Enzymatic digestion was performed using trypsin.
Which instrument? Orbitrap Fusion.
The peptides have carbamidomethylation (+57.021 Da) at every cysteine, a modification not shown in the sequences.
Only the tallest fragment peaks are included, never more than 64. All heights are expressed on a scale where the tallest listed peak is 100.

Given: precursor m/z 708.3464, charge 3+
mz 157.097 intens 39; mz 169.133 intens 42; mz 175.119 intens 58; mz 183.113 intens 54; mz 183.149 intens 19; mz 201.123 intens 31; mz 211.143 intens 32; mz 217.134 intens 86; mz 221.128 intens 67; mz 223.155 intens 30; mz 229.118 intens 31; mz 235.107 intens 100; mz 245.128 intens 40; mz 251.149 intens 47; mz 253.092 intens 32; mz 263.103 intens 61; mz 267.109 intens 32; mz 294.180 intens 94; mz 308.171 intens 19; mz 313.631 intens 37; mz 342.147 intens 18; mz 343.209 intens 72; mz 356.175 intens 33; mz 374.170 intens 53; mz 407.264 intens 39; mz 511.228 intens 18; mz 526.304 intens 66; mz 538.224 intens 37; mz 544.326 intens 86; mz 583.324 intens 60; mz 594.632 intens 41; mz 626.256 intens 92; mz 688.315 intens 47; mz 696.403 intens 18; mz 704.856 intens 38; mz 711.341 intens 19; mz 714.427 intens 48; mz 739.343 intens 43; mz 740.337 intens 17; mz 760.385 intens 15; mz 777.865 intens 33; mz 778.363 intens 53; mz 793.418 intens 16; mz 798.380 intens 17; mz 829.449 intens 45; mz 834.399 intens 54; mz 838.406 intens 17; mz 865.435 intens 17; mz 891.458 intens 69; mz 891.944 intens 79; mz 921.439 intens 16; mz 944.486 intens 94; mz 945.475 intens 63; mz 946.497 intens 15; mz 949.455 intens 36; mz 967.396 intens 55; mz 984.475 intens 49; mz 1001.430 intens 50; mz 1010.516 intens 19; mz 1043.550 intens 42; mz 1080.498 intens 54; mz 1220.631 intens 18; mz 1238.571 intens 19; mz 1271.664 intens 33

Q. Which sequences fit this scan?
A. [-17.0265]-QVMPFEHDLVDDGIHLFK (firm, 99%)

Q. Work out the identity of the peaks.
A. a2 = 183.11, y2 = 294.18, int GIH = 308.17, b3 = 342.15, int PFE = 374.17, y3 = 407.26, int PFEH = 511.23, y4 = 544.33, y15^3 = 594.63, int PFEHD = 626.26, y12^2 = 704.86, y6 = 714.43, int PFEHDL = 739.34, y13-H2O^2 = 760.39, y7 = 829.45, y14-NH3^2 = 834.40, y15^2 = 891.46, y8 = 944.49, b8 = 967.40, y9 = 1043.55, b9 = 1080.50, y11 = 1271.66